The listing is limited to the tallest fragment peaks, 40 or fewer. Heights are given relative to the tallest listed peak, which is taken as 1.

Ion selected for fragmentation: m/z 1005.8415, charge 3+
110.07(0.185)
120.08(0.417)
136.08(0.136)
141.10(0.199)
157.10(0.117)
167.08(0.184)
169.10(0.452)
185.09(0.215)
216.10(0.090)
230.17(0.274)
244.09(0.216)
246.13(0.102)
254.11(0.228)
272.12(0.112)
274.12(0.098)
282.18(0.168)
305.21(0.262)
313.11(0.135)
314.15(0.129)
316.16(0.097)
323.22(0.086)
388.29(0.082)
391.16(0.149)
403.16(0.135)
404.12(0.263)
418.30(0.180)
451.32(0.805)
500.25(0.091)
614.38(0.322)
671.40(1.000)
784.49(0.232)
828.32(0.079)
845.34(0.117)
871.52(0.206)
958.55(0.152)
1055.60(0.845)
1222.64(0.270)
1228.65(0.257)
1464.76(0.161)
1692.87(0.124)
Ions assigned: 451.32 = y1, 614.38 = y2, 671.40 = y3, 784.49 = y4, 871.52 = y5, 958.55 = y6, 1055.60 = y7, 244.09 = b2, 404.12 = b3, 845.34 = b8, 828.32 = b8-NH3, 216.10 = a2, 141.10 = internal PA-CO, 157.10 = internal PS-CO, 167.08 = internal PS-H2O, 169.10 = internal PA, 185.09 = internal PS, 246.13 = internal C(cam)L-CO, 254.11 = internal PSS-H2O, 272.12 = internal PSS, 274.12 = internal C(cam)L, 282.18 = internal PAL, 316.16 = internal FPA, 391.16 = internal FQD, 403.16 = internal EC(cam)L, 500.25 = internal PSFPA, 120.08 = F immonium, 136.08 = Y immonium, 305.21 = tag ion
Likeliest peptide: NEC(cam)LEAGALFQDPSFPALPSSLGYK(tmtpro)
Est. probability: 90%
Modified residues: carbamidomethylation on C3 and a TMTpro tag on K25
Chemical formula: C130[13C]7H208N30[15N]2O42S
Calculated monoisotopic mass: 3014.5020 Da
Error: +0.2 ppm
Matched intensity: 80%
Bonds covered: 10 of 24
Source protein: Calpain-2 catalytic subunit (Capn2, O08529)
Position in protein: 37-61
Species: Mus musculus
Measured neutral mass: 3014.503 Da

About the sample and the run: The sample material stems from Mus musculus. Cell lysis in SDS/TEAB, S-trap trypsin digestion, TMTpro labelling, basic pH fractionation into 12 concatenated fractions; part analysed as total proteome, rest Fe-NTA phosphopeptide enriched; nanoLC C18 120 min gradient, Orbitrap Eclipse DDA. The sample: material: chondrocytes; extract: total protein (unenriched); fraction: 03. The enzyme used for digestion was trypsin.